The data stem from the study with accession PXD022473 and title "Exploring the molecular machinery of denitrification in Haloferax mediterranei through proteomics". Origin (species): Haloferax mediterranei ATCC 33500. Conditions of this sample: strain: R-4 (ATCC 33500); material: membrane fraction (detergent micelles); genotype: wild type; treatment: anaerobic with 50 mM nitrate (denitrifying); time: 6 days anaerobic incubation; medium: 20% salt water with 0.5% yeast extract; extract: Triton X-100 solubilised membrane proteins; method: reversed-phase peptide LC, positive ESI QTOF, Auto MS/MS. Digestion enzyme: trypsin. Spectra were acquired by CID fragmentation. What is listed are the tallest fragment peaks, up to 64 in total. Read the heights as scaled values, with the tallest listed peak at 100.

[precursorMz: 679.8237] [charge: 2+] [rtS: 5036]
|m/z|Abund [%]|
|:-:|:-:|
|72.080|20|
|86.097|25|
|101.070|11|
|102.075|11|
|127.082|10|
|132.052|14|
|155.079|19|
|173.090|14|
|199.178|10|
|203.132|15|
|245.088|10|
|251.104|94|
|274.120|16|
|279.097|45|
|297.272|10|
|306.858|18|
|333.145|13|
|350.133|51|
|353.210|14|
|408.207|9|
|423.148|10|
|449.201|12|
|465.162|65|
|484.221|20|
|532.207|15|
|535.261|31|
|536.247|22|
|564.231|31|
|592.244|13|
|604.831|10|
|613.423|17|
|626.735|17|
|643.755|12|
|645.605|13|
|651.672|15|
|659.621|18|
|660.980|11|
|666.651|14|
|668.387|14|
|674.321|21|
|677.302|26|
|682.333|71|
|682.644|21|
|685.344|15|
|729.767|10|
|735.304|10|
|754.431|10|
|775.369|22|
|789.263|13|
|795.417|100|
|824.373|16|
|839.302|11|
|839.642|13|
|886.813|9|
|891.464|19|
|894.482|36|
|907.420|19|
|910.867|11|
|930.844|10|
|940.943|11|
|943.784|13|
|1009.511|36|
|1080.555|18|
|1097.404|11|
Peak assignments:
535.261 → y5
682.333 → y6 +F
795.417 → y7 +I
894.482 → y8 +V
1009.511 → y9 +D
1080.555 → y10 +A
279.097 → b2 +DY
350.133 → b3 +A
465.162 → b4 +D
564.231 → b5 +V
677.302 → b6 +I
824.373 → b7 +F
251.104 → a2
449.201 → int(YADV)
72.080 → imm V
86.097 → imm L/I
Proposed sequence: DYADVIFAGMTR (0.99)
Modifications: none; Precursor mass error: -0.6 ppm; Explained intensity: 51%; Backbone bonds with an ion: 6 of 11; Protein: Na+/H+ antiporter (nhaC1, I3R4L8); Residues the ladder does not order: D1-Y2, A8-R12